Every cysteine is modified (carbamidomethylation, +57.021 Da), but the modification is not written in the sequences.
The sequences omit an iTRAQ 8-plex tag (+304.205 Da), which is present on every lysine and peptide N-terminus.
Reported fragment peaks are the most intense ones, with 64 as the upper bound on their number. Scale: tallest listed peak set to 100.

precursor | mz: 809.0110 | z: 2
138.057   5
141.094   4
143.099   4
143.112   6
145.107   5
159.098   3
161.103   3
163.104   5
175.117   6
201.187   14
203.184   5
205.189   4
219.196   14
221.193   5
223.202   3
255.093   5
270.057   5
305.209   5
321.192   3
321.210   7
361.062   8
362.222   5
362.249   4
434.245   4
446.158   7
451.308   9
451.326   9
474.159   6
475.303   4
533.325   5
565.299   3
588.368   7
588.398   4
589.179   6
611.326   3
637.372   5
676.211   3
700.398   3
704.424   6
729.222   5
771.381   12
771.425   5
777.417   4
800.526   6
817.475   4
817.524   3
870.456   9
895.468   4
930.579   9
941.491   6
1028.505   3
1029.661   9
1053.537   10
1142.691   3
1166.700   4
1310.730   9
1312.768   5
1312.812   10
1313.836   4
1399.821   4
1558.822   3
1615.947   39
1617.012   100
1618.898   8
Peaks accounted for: 451.326 y1 +K | 588.368 y2 +H | 800.526 y4 +LV | 704.424 b5 | 817.524 b6 +I | 930.579 b7 +L | 1029.661 b8 +V | 1166.700 b9 +H | 305.209 cleaved tag
Candidate sequences:
1) GLAGTILVHK (confidence 0.90)
Molecular formula: C60[13C]14H129N19[15N]2O18; Explained intensity: 12%; Observed mass: 1616.007 Da

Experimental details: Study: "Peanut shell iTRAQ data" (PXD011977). Sample species: Arachis hypogaea. Sample details: run type: fraction series; material: shell; extract: high-pH reversed-phase peptide fraction; itraq channels: mixed treatment conditions. Cleavage enzyme: trypsin. Tandem mass spectra were obtained on TripleTOF 5600.